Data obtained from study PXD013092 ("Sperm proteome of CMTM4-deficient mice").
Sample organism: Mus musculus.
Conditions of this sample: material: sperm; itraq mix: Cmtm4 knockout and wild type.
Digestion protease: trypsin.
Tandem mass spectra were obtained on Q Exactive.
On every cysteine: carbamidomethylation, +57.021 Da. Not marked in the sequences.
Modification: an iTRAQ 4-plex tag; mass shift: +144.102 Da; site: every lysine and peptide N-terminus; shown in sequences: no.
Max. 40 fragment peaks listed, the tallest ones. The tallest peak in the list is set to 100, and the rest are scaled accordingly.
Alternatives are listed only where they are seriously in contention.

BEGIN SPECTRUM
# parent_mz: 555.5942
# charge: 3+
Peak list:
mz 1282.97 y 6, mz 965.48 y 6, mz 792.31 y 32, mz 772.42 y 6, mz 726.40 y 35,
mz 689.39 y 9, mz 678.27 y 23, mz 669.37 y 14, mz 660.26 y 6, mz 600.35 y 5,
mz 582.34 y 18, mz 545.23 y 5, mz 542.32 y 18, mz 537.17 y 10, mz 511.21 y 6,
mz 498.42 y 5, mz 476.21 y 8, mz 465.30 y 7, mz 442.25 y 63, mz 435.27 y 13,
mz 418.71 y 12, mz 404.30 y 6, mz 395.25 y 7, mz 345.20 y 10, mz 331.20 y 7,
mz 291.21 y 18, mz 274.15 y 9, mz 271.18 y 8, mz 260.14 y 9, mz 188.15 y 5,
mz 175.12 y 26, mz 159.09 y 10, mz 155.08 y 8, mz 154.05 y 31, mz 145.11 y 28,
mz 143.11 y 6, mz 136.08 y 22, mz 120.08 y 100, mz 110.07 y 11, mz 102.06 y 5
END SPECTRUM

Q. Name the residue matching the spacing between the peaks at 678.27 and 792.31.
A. The spacing of 114.04 matches asparagine (N), whose residue mass is 114.04.

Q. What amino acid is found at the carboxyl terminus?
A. R (arginine).

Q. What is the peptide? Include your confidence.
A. {"DESSDNFGSFFLR": "confident, 99%"}

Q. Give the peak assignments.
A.
ion	m/z
imm. F	120.08
y6	726.40
b6	792.31
intact tag	145.11
y1	175.12
b5	678.27
y4	582.34
y5	669.37
y3	435.27
b1	260.14
b3	476.21
y2-NH3	271.18
b5-H2O	660.26
b4-H2O	545.23
imm. E	102.06

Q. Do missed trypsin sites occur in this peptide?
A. No missed cleavages.

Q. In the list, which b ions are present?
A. b1, b3, b5 and b6.

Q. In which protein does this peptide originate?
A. Leucine-rich PPR motif-containing protein, mitochondrial (Lrpprc, Q6PB66), residues 365 to 377.